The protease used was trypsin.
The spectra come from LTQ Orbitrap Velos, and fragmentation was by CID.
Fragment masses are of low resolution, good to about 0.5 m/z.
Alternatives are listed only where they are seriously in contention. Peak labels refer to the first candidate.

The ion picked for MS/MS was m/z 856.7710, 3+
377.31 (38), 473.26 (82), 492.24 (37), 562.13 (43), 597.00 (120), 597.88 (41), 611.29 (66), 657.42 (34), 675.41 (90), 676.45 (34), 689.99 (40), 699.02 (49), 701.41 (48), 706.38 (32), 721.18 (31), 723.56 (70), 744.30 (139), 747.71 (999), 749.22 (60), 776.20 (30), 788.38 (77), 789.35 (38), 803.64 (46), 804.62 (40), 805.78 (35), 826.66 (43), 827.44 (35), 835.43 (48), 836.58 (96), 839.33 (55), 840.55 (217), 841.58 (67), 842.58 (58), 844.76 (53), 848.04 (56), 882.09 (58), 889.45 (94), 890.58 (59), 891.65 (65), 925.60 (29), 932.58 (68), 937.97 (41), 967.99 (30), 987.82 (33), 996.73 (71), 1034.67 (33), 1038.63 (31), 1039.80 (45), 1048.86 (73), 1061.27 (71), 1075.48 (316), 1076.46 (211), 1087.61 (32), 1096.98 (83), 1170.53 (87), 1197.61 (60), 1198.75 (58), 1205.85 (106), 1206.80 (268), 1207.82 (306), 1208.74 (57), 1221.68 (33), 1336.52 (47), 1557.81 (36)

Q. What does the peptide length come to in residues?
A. The peptide is 15 residues long.

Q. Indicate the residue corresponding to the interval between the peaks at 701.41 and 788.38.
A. That is a gap of 86.97, so it matches serine (S) (residue mass 87.03).

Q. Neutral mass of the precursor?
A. 2567.291 Da, from (m/z − 1.00728) × 3.

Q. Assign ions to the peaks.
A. y2 +PK(tmt) = 473.26, y3 +C(nem) = 701.41, y4 +S = 788.38, y5 +T = 889.45, y7 +GE = 1075.48, y12^2+ = 996.73, y13^2+ +E = 1061.27, b1 +(tmt)-F = 377.31, b4 +AEE = 706.38, b6^2+ +K(tmt)E = 597.00, b7^2+ +W = 689.99, b8^2+ +D = 747.71, b10^2+ +GE = 840.55, y10-18^2+ = 744.30, b14^2+ or y14^2+ = 1096.98, y4 isotope = 789.35, y5 isotope = 890.58, y7 isotope = 1076.46

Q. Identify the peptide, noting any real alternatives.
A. (tmt)-FAEEK(tmt)EWDGETSC(nem)PK(tmt)
ID confidence: firm, 99%

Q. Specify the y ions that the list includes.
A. y2, y3, y4, y5, y7, y12 and y13.

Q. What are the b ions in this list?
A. b1, b4, b6, b7, b8 and b10.

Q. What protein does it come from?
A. Cell death regulator Aven (Aven, Q9D9K3), residues 145 to 159.

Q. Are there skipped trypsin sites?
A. The chain stayed uncut after K5, which makes 1.